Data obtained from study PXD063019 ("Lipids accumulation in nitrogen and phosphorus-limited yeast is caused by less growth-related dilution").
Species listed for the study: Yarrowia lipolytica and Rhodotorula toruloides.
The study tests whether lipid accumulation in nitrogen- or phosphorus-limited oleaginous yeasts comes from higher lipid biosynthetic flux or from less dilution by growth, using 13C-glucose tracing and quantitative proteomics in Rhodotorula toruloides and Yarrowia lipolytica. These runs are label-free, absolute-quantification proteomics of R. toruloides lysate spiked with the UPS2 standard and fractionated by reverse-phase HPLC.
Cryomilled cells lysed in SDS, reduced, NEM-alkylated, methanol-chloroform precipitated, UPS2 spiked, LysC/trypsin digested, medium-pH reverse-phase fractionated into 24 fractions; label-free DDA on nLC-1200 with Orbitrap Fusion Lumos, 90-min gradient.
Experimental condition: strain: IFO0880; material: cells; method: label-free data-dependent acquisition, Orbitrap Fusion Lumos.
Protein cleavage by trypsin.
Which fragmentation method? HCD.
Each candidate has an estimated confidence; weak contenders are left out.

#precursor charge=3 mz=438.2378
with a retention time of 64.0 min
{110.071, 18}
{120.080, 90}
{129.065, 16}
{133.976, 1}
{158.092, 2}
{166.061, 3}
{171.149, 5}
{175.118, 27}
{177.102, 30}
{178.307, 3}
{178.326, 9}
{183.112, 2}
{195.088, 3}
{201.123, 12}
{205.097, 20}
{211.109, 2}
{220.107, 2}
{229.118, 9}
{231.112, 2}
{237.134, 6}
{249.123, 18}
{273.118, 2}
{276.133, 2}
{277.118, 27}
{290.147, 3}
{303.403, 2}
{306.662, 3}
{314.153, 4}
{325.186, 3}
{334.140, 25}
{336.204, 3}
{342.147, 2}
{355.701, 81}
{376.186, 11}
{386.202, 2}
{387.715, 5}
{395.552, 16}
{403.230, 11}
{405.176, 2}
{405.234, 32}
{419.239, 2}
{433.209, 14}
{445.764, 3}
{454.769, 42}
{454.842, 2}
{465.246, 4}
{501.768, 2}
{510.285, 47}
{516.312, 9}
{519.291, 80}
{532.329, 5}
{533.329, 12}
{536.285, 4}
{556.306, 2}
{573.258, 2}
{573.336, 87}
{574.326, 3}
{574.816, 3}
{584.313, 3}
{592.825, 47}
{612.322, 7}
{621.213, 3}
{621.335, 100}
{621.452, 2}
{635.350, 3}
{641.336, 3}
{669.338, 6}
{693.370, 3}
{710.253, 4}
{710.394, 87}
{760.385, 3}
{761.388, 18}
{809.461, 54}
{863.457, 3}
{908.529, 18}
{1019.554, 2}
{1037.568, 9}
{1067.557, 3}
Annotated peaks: [(110.07, "H immonium"), (120.08, "F immonium"), (129.07, "b2"), (158.09, "y1-NH3"), (175.12, "y1"), (177.10, "int. GF-CO"), (195.09, "int. HG"), (201.12, "int. EV-CO"), (205.10, "int. GF"), (211.11, "int. EV-H2O"), (229.12, "int. EV"), (237.13, "int. VH"), (249.12, "int. FE-CO"), (273.12, "y2-NH3"), (276.13, "b3"), (277.12, "int. FE"), (290.15, "y2"), (334.14, "int. GFE"), (336.20, "int. VVH"), (355.70, "y6++"), (376.19, "int. FEV"), (386.20, "y3-NH3"), (395.55, "y10+++"), (403.23, "y3"), (405.18, "b4"), (405.23, "y7++"), (433.21, "int. GFEV"), (445.76, "y8-H2O++"), (454.77, "y8++"), (465.25, "int. EVVH"), (510.29, "y9-H2O++"), (516.31, "y4"), (519.29, "y9++"), (556.31, "y5-NH3"), (573.34, "y5"), (584.31, "y10-NH3++"), (592.83, "y10++"), (621.34, "y11++"), (693.37, "y6-NH3"), (710.39, "y6"), (809.46, "y7"), (908.53, "y8"), (1019.55, "y9-H2O"), (1037.57, "y9")]
Assignment: AGFEVVHGLLDR (99%)
Modifications: none
Elemental formula: C59H93N17O17
Precursor error: -1.5 ppm
Cleavages seen: 11 of 11
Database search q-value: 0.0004
Precursor neutral mass: 1311.692 Da
Residues the ladder does not order: none